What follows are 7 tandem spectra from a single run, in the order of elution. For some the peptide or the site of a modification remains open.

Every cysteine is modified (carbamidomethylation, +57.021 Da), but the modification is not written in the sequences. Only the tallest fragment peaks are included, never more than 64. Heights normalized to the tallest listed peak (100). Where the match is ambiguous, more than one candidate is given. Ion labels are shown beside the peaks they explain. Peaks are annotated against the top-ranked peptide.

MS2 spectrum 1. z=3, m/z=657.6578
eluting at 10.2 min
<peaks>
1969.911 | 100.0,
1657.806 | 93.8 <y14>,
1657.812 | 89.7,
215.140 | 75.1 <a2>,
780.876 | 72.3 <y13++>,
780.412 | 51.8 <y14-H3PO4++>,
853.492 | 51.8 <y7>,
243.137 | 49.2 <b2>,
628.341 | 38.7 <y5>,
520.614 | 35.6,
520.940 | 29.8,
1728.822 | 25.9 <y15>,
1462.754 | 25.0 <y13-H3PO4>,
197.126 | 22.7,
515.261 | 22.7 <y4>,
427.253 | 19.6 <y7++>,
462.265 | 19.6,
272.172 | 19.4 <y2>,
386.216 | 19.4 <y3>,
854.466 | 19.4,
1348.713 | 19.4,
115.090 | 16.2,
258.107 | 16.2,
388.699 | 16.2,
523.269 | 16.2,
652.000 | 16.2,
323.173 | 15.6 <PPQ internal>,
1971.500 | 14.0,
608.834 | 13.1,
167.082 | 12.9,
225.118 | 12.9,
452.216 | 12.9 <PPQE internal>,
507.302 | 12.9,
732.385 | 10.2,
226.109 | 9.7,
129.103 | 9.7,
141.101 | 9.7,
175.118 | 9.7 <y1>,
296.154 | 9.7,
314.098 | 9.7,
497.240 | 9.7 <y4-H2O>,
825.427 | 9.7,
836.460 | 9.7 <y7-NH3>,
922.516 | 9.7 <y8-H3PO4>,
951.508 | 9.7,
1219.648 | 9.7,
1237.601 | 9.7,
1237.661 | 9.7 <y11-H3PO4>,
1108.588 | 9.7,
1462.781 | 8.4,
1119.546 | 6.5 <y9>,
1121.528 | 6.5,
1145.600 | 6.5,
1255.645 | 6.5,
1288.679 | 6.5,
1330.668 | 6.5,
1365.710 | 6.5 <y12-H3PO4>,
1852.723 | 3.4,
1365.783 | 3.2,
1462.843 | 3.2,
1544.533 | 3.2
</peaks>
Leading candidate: ELAPPQESVS(+79.97)PKLENPR
Conf.: 90%
Close rivals: ELAPPQES(+79.97)VSPKLENPR (10%)
Error: +0.3 ppm | Explained intensity: 50% | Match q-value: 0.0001

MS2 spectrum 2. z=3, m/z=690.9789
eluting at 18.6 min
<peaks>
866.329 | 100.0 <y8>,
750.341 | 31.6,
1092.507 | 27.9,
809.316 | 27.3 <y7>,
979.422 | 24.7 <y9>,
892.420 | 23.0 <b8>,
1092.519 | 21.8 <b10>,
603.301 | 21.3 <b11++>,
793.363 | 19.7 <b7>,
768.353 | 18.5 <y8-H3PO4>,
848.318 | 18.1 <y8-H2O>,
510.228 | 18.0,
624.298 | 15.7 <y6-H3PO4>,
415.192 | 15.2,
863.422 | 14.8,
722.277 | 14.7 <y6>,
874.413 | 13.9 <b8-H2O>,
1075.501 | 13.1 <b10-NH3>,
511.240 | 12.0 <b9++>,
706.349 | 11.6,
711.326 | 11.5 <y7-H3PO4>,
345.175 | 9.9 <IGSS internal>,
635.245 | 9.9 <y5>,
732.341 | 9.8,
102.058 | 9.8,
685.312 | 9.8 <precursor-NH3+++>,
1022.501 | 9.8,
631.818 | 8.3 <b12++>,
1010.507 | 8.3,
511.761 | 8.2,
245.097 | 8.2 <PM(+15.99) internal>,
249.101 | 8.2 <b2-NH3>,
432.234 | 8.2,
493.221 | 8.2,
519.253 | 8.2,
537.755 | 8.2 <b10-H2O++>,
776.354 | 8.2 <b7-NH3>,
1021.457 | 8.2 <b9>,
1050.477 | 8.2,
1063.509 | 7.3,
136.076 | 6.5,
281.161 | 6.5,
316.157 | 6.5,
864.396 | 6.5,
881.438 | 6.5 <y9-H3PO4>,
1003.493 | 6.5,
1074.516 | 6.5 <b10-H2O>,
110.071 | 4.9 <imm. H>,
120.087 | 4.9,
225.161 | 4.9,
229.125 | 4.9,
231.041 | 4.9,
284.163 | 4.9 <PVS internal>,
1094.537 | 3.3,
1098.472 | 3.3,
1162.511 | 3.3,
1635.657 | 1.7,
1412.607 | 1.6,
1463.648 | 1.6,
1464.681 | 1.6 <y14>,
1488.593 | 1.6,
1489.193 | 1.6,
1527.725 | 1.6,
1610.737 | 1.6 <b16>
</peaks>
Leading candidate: QHPM(+15.99)PVSVEAIGSSSSS(+79.97)FK
Conf.: 45%
Close rivals: QHPM(+15.99)PVSVEAIGSSSS(+79.97)SFK (30%); QHPM(+15.99)PVSVEAIGSSS(+79.97)SSFK (25%)

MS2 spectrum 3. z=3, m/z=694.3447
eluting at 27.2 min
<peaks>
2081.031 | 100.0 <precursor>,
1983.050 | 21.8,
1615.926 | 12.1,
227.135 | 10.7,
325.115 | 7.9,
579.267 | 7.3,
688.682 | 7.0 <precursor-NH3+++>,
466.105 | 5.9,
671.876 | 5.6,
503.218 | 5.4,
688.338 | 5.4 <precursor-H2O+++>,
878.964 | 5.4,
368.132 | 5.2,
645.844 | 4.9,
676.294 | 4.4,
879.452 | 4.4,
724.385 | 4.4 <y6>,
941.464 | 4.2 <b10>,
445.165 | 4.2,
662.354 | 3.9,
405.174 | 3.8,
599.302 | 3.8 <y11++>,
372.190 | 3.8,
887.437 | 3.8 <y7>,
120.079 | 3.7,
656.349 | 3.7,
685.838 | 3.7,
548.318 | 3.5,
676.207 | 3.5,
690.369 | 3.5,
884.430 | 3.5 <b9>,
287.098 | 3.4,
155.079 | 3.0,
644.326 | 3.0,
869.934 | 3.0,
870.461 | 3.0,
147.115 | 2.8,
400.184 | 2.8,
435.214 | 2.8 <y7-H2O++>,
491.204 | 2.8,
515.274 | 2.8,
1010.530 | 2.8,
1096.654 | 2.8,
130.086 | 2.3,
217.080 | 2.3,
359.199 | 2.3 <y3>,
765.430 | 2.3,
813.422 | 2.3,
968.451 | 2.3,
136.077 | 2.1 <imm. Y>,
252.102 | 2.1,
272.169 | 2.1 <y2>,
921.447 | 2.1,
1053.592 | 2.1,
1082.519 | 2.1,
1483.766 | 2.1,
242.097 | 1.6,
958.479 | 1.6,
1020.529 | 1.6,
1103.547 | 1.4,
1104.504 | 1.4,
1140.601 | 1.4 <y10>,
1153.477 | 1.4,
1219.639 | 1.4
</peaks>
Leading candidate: EGVHYGAGIGPGVYDIHSPR
Conf.: 90%
Error: -0.2 ppm | Explained intensity: 41% | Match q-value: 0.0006

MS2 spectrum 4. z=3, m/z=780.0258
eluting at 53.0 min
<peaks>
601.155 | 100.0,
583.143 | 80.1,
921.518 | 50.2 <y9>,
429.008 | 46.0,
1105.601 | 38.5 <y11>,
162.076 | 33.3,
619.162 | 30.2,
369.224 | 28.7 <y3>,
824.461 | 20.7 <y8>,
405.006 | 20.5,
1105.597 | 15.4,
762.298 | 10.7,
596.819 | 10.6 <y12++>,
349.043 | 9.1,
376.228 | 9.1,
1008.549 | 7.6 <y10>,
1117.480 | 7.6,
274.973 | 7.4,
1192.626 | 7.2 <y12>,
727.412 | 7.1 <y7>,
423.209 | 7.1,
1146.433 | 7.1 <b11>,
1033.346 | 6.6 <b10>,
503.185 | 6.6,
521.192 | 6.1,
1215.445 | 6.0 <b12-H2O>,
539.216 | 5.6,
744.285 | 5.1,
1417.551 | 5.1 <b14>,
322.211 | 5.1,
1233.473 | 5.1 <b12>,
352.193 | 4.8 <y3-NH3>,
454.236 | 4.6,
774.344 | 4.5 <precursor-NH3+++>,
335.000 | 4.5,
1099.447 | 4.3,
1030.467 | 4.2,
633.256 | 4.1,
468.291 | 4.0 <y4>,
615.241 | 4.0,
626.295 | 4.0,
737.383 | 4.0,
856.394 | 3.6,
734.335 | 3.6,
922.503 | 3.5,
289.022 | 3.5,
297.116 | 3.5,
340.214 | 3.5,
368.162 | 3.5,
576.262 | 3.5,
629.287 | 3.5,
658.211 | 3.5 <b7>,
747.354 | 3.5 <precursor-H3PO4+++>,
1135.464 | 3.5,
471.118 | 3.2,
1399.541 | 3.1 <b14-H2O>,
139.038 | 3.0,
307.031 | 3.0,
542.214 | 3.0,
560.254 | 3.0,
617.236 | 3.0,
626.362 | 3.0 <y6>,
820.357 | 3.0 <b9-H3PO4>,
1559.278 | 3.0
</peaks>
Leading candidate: S(+79.97)SSSASALM(+15.99)DLSPSPPTSAVPPR
Conf.: 45%
Close rivals: SSSS(+79.97)ASALM(+15.99)DLSPSPPTSAVPPR (15%); SSSSAS(+79.97)ALM(+15.99)DLSPSPPTSAVPPR (15%); SSS(+79.97)SASALM(+15.99)DLSPSPPTSAVPPR (15%)

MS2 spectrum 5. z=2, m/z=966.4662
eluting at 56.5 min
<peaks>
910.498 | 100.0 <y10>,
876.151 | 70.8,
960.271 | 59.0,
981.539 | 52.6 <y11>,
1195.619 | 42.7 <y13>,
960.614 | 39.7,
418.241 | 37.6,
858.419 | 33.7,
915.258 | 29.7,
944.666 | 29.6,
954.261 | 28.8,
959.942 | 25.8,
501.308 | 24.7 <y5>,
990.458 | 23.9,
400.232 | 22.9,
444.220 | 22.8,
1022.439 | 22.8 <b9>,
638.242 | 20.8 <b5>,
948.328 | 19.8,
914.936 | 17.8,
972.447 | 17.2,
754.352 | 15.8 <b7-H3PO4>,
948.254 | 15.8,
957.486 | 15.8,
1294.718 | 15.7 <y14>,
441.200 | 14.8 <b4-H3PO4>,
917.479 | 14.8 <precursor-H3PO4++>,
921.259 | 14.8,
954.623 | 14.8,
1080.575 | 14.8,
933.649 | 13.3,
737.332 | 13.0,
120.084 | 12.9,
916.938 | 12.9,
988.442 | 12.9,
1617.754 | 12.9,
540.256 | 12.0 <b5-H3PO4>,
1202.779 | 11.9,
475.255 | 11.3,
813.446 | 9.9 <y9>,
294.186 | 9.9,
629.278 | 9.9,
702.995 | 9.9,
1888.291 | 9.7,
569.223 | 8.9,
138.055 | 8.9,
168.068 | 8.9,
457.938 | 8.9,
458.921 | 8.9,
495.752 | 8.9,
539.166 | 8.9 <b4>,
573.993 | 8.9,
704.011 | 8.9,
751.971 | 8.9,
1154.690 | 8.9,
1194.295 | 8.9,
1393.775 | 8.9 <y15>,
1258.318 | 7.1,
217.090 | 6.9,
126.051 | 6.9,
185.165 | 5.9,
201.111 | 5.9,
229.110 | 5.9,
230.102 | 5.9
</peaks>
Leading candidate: (+42.01)-S(+79.97)TVEVVDVAPGPSAPVTGK
Conf.: 80%
Close rivals: (+42.01)-ST(+79.97)VEVVDVAPGPSAPVTGK (10%)

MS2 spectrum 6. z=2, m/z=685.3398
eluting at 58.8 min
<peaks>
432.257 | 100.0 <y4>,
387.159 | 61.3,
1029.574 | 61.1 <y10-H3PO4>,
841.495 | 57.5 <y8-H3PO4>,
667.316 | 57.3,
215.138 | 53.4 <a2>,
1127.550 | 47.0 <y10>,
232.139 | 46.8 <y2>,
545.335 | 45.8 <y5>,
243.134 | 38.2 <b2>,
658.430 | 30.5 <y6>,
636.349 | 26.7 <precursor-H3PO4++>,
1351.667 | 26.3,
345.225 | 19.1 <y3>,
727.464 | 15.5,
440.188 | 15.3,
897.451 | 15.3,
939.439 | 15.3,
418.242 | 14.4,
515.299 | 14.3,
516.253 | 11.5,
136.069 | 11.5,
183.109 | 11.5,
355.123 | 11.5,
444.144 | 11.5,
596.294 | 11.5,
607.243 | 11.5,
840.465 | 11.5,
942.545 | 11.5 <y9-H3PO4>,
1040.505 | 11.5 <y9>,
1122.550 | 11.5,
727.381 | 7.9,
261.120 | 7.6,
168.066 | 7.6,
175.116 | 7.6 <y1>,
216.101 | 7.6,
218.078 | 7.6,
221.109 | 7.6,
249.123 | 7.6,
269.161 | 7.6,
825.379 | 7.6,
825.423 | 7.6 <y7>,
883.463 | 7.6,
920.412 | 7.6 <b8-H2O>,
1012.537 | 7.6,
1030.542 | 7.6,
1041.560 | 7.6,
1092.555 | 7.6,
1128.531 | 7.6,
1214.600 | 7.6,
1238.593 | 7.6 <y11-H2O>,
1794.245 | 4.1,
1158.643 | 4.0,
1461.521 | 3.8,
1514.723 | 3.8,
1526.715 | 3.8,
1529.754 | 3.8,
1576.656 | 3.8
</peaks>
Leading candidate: LESTNS(+79.97)LLSIGR
Conf.: 99%
Error: +0.0 ppm | Explained intensity: 54% | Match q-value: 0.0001

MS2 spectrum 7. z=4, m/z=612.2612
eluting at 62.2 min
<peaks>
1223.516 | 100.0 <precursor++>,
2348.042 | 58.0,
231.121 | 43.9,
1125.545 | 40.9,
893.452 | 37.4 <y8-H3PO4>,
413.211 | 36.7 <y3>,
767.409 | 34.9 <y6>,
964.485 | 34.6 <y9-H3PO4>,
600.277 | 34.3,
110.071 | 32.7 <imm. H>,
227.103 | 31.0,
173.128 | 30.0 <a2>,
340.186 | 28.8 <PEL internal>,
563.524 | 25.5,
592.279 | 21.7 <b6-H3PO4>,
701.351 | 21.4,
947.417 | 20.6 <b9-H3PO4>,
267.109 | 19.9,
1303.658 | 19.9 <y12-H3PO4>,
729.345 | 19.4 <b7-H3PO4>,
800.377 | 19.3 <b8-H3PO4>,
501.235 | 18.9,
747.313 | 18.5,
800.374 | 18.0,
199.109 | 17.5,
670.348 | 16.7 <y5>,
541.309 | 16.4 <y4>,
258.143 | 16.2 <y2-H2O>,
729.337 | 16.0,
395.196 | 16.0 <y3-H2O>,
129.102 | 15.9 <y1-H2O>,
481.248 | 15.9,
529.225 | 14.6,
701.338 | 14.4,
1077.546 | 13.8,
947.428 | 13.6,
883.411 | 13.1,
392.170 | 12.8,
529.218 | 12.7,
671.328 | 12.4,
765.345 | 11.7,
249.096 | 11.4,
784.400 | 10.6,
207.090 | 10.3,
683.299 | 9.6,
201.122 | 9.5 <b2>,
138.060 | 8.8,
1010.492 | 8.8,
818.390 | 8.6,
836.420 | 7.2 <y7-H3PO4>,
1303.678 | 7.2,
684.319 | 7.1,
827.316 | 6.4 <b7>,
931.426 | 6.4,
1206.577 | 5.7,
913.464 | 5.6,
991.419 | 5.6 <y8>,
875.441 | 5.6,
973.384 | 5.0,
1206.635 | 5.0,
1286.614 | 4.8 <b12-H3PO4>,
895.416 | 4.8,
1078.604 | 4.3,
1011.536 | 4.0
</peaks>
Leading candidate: TVS(+79.97)HGQHAM(+15.99)PELAGS(+79.97)PEKHEK
Conf.: 95%
Error: -1.2 ppm | Explained intensity: 47% | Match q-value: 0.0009

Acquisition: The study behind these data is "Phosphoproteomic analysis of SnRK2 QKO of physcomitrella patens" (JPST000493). Sample details: organism: Physcomitrella patens. Cleavage enzyme: trypsin. Measurements were performed with TripleTOF 5600 as the instrument.